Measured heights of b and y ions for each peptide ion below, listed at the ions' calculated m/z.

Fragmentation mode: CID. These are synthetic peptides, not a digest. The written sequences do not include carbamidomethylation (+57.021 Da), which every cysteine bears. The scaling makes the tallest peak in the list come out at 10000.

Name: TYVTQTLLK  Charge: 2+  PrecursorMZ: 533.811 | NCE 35
```text
237.668;5400 <y4++>
260.197;300 <y2+>
265.118;3799 <b2+>
364.187;1200 <b3+>
373.281;200 <y3+>
401.755;300 <y7++>
465.234;300 <b4+>
474.329;500 <y4+>
483.287;200 <y8++>
593.293;100 <b5+>
602.387;700 <y5+>
703.435;4399 <y6+>
802.503;10000 <y7+>
807.425;200 <b7+>
920.509;300 <b8+>
```

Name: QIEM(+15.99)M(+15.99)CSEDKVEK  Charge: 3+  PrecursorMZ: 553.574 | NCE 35
```text
252.163;1538 <y4++>
309.676;769 <y5++>
374.198;385 <y6++>
375.224;385 <y3+>
417.714;1538 <y7++>
497.729;2693 <y8++>
503.319;769 <y4+>
518.228;1538 <b4+>
571.247;5771 <y9++>
644.765;8848 <y10++>
709.286;10000 <y11++>
756.804;1154 <b12++>
```

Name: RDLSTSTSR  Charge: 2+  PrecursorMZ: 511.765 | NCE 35
```text
175.119;700 <y1+>
272.135;9302 <b2+>
330.669;200 <b6++>
363.199;200 <y3+>
424.709;200 <b8++>
433.714;1000 <y8++>
450.231;800 <y4+>
472.251;600 <b4+>
573.299;200 <b5+>
638.310;500 <y6+>
660.331;400 <b6+>
751.394;10000 <y7+>
761.379;300 <b7+>
848.411;600 <b8+>
866.421;400 <y8+>
```

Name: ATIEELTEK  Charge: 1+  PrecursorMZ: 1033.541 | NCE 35
```text
377.203;6001 <y3+>
415.219;1400 <b4+>
490.287;8901 <y4+>
544.261;4099 <b5+>
619.330;10000 <y5+>
657.345;3201 <b6+>
748.372;5898 <y6+>
758.393;3999 <b7+>
861.456;3601 <y7+>
887.436;3301 <b8+>
962.504;700 <y8+>
```

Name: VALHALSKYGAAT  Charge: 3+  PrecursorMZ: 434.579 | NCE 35
```text
171.113;816 <b2+>
191.103;204 <y2+>
303.192;408 <b6++>
349.179;204 <y7++>
405.721;204 <y8++>
410.756;408 <b8++>
421.256;510 <b4+>
482.225;204 <y5+>
492.293;510 <b5+>
509.769;306 <y10++>
520.798;204 <b10++>
556.317;1021 <b11++>
566.311;5308 <y11++>
591.835;10000 <b12++>
601.830;5713 <y12++>
605.377;919 <b6+>
610.320;204 <y6+>
692.409;714 <b7+>
697.352;1122 <y7+>
810.436;102 <y8+>
881.473;204 <y9+>
```